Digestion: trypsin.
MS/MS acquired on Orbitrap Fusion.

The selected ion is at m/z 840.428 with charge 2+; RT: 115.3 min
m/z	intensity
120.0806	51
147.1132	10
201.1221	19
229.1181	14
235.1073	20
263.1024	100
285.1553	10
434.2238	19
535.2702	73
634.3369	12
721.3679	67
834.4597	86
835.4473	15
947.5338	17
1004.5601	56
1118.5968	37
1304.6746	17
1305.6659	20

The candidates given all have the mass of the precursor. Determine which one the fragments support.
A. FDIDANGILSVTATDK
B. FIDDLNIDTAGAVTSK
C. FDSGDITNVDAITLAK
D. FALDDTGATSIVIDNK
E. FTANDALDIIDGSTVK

A. Compare the matched b and y ions: 11 for A, 2 for B, 2 for C, 3 for D and 1 for E.

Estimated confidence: near certain
Annotated peaks: 120.0806 [imm(F)], 147.1132 [y1], 201.1221 [internal LS], 229.1181 [internal DI], 235.1073 [a2], 263.1024 [b2], 285.1553 [internal NGI], 434.2238 [y4], 535.2702 [y5], 634.3369 [y6], 721.3679 [y7], 834.4597 [y8], 947.5338 [y9], 1004.5601 [y10], 1118.5968 [y11], 1304.6746 [y13]